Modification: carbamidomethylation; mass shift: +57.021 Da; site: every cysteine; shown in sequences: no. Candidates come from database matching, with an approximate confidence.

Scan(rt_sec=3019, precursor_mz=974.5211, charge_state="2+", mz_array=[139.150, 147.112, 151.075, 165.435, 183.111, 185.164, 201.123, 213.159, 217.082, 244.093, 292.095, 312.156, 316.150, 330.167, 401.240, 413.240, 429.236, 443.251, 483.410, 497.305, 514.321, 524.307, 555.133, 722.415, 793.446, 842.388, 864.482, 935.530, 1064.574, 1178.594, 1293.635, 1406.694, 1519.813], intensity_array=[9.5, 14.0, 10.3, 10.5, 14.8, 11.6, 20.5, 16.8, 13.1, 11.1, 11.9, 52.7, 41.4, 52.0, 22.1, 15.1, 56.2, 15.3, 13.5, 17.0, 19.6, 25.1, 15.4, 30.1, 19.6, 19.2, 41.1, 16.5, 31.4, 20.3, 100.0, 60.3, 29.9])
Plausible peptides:
#1 LSEVLIDNEAAAYDLAIK	99%
Modified residues: none | Chemical formula: C87H142N20O30 | Theoretical neutral mass: 1947.0201 Da | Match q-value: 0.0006 | Protein: Transcriptional regulator, LacI family (HMP0721_0560, E6MEX7) | Residues: 154-171 | Precursor neutral mass: 1947.028 Da | Stretches of unproven order: L1-S2, Y13-I17
What each peak is: 147.112 -> y1+; 183.111 -> b2-H2O+; 185.164 -> internal-VL-CO; 201.123 -> b2+; 213.159 -> internal-VL; 217.082 -> internal-SE; 244.093 -> internal-NE; 312.156 -> b3-H2O+; 316.150 -> internal-SEV; 330.167 -> b3+; 401.240 -> a4+; 413.240 -> internal-DLAI; 429.236 -> b4+; 524.307 -> b5-H2O+; 722.415 -> y6+; 793.446 -> y7+; 864.482 -> y8+; 935.530 -> y9+; 1064.574 -> y10+; 1178.594 -> y11+; 1293.635 -> y12+; 1406.694 -> y13+; 1519.813 -> y14+

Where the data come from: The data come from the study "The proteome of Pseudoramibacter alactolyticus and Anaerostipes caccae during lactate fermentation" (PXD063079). Organisms in this study: Anaerostipes caccae and Pseudoramibacter alactolyticus. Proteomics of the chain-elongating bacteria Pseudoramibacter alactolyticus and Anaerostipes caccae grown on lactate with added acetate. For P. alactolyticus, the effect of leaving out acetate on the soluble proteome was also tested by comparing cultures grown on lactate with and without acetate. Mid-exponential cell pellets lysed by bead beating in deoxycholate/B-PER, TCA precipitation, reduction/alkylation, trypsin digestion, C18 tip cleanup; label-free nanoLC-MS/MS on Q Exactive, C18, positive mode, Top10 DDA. Proteolysis: trypsin. Instrument = Q Exactive; fragmentation = HCD.